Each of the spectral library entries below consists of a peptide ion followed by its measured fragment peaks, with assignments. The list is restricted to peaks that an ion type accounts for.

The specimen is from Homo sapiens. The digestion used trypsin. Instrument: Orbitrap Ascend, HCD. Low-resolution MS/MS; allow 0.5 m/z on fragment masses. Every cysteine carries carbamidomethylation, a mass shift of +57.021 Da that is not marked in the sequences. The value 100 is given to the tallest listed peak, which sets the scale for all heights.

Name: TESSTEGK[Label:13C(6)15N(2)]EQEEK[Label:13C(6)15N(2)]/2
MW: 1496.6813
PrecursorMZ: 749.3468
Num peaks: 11
202.99 21 a2
231.22 23 b2
284.02 63 y2
590.64 41 y10^2
634.24 100 y11^2
692.10 30 b7
863.42 27 y7
957.39 25 b9
1093.57 17 y9
1267.60 46 y11
1343.36 23 b12
Conf.: 99%

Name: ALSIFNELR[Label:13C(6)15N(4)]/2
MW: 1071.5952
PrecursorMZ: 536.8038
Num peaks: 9
120.07 22 imm. F
157.15 69 a2
185.15 52 y1 or b2
272.16 38 b3
427.25 100 y3
445.14 58 y7^2
528.03 26 p-18^2
688.36 39 y5
888.53 63 y7
Conf.: 95%

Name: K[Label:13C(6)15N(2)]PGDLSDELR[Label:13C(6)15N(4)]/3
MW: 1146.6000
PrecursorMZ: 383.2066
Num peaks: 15
185.14 68 y1
234.09 13 b2
298.15 100 y2
406.22 72 b4
407.09 9 b4 isotope
409.24 30 y3-18
427.22 76 y3
482.29 10 b9^2
519.34 65 b5
524.28 17 y4-18
542.32 98 y4
543.29 13 y4 isotope
588.34 9 b6-18
629.38 41 y5
721.42 11 b7
Conf.: 99%